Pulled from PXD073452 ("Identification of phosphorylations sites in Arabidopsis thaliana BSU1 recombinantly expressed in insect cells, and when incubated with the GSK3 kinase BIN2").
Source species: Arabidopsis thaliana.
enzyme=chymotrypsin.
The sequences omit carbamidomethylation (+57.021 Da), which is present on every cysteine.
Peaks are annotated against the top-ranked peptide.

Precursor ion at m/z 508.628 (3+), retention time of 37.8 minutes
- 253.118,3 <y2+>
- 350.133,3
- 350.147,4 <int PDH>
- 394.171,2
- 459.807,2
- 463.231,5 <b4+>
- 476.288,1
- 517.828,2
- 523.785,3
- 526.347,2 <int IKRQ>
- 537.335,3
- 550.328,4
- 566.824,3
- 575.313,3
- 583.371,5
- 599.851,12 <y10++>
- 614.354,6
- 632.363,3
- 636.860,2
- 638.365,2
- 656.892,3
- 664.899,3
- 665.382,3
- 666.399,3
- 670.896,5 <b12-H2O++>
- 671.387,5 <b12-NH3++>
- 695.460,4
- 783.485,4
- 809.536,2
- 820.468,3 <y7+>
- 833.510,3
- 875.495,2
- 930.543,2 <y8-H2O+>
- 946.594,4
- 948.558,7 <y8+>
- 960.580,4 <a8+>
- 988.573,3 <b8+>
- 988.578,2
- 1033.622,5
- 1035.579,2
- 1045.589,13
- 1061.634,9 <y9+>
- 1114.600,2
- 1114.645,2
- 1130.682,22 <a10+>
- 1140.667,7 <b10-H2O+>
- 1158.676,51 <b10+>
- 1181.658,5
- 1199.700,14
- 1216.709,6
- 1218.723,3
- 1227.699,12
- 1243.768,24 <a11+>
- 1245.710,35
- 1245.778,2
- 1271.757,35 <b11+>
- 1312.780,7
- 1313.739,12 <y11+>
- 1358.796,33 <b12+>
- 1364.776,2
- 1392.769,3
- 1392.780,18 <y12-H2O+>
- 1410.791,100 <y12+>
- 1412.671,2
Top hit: IPDHIKRQLGLSF - 0.99
Modified residues: none; Theoretical neutral mass: 1522.8620 Da; Explained intensity: 66%; Cleavages seen: 10 of 12; Precursor neutral mass: 1522.862 Da; Stretches of unproven order: R7-Q8, L9-G10